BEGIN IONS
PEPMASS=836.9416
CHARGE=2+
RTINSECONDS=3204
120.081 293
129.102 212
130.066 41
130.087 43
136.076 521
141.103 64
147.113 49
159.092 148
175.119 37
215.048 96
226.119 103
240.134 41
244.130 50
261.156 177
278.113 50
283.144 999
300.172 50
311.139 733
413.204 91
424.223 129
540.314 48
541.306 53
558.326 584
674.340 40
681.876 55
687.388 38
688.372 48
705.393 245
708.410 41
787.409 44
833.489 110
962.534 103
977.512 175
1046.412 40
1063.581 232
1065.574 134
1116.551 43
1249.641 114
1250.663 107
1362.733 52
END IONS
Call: YFLWTEKFPSLNK - very high
Modifications: none
Calculated mass: 1671.8661 Da
Precursor mass error: +1.5 ppm
Matched intensity: 79%
From protein: GRB2-related adapter protein 2 (GRAP2, O75791)
Protein positions: 115-127
Order not fixed by the main ion series: Y1-F2, P9-L11
Fragment ions:
- 283.144: a2
- 311.139: b2
- 558.326: y5
- 136.076: imm. Y
- 120.081: imm. F
- 705.393: y6
- 1063.581: y9
- 129.102: y1-H2O
- 261.156: y2
- 159.092: imm. W
- 424.223: b3
- 833.489: y7
- 962.534: y8
- 681.876: y11++
- 1362.733: y11
- 300.172: int LW
- 244.130: y2-NH3
- 147.113: y1
- 688.372: y6-NH3
- 540.314: y5-H2O
- 130.087: y1-NH3
- 687.388: y6-H2O

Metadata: Organism: Homo sapiens. The method of fragmentation was HCD.